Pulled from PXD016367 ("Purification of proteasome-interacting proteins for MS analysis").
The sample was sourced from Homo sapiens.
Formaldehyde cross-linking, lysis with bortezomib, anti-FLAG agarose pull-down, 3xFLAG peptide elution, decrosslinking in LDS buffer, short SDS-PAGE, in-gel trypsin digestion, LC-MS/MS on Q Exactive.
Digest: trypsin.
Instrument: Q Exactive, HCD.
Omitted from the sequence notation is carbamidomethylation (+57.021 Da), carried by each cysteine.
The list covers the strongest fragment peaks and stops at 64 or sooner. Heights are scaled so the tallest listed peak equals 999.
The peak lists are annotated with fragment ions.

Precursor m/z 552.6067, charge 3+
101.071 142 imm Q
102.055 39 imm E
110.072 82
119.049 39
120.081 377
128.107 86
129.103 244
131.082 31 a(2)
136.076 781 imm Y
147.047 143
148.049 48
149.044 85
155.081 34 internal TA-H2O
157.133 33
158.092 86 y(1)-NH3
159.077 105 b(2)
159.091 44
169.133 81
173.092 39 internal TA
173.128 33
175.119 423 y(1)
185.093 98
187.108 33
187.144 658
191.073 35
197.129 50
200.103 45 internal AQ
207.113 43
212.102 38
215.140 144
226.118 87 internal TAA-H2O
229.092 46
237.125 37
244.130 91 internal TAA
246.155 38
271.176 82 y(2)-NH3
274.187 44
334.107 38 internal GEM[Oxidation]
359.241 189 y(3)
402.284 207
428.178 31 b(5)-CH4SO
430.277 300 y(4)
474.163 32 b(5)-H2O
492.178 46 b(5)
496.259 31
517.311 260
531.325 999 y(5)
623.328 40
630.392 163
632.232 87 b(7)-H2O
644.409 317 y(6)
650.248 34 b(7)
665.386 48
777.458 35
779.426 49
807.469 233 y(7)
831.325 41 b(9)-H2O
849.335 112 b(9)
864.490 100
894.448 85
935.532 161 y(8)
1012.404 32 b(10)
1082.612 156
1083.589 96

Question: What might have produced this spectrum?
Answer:
  ASGEM[Oxidation]ASAQYITAALR (near certain)
Probably co-isolated: TLNNKFASFIDKVR, charge 3, m/z 551.64; its peaks: 215.140 [b(2)] | 274.187 [y(2)] | 402.284 [y(3)] | 517.311 [y(4)] | 630.392 [y(5)] | 777.458 [y(6)] | 864.490 [y(7)]